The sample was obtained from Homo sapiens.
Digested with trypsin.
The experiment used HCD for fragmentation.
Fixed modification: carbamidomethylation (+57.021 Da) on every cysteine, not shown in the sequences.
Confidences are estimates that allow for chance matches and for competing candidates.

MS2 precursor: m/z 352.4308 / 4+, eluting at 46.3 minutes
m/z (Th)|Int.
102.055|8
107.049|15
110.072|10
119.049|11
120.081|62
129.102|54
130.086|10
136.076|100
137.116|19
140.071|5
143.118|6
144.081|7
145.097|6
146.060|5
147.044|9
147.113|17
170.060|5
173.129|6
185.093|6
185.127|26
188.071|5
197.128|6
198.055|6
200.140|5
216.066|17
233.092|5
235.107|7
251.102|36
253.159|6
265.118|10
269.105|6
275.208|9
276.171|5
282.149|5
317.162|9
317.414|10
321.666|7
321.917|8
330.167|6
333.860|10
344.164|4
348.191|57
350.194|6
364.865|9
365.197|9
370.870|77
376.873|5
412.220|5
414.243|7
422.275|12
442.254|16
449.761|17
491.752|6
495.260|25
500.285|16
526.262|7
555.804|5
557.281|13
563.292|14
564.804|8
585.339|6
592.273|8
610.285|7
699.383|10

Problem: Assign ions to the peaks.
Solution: 136.076 is Y immonium; 120.081 is F immonium; 129.102 is y1-H2O+; 251.102 is a2+; 147.113 is y1+; 449.761 is y7++; 500.285 is y8++; 422.275 is y3+; 699.383 is y5+; 130.086 is y1-NH3+; 333.860 is y8+++; 275.208 is y2+; 564.804 is y9++; 102.055 is E immonium; 414.243 is y6++; 350.194 is y5++; 585.339 is y4+; 376.873 is y9+++; 555.804 is y9-H2O++

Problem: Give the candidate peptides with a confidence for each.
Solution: {"DYETAKNYFKK": 0.99}

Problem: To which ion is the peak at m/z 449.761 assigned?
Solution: The ion at m/z 449.761 is y7++, corresponding to the last 7 residues (AKNYFKK), charge 2+.

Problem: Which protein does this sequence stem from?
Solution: Double-stranded RNA-specific adenosine deaminase (ADAR, P55265), residues 1191 to 1201.